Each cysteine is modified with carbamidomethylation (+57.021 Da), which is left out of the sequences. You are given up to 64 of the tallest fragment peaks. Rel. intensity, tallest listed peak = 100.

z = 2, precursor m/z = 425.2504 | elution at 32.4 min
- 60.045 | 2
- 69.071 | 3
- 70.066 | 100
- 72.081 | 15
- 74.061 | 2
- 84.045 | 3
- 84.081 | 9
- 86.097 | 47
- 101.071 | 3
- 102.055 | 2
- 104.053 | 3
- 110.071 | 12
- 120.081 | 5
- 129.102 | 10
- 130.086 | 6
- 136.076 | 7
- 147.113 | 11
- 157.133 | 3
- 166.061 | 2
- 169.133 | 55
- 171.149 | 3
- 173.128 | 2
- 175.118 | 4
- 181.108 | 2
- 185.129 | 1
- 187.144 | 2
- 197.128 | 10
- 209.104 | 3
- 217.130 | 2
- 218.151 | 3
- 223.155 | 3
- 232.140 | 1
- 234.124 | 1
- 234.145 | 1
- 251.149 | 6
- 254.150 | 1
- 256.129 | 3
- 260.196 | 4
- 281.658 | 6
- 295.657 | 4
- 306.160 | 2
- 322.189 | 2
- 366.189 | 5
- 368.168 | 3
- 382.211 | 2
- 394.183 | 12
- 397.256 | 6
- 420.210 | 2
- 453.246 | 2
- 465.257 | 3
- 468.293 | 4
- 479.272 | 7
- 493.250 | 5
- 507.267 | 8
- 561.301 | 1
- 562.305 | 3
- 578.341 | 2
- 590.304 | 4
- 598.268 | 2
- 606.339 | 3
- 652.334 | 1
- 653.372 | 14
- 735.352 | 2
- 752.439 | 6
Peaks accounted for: immonium P at 70.066, a(2) at 169.133, immonium L/I at 86.097, immonium V at 72.081, y(6) at 653.372, int(GQAH) at 394.183, immonium H at 110.071, y(1) at 147.113, b(2) at 197.128, y(1)-H2O at 129.102, immonium K-NH3 at 84.081, y(7) at 752.439, y(1)-NH3 at 130.086, y(3) at 397.256, int(HI) at 251.149, b(6)²⁺ at 295.657, b(6) at 590.304, y(4) at 468.293, y(2) at 260.196, int(HI-CO) at 223.155, a(6) at 562.305, immonium Q at 101.071, immonium Q-NH3 at 84.045, int(AH) at 209.104, b(5) at 453.246, b(4) at 382.211, int(AH-CO) at 181.108, int(AHI) at 322.189, b(3) at 254.150
Interpretation: PVGQAHIK - confident
Intensity explained: 77%
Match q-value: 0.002
Observed mass: 848.486 Da
Specificity: one end was not made by the enzyme
Residues the ladder does not order: none

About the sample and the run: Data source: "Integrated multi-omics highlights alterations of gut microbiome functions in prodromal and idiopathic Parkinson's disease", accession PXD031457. Experimental condition: organism: human gut metagenome; material: feces; clinical group: idiopathic REM sleep behaviour disorder. Enzymatic digestion was performed using trypsin. Measured on Q Exactive HF.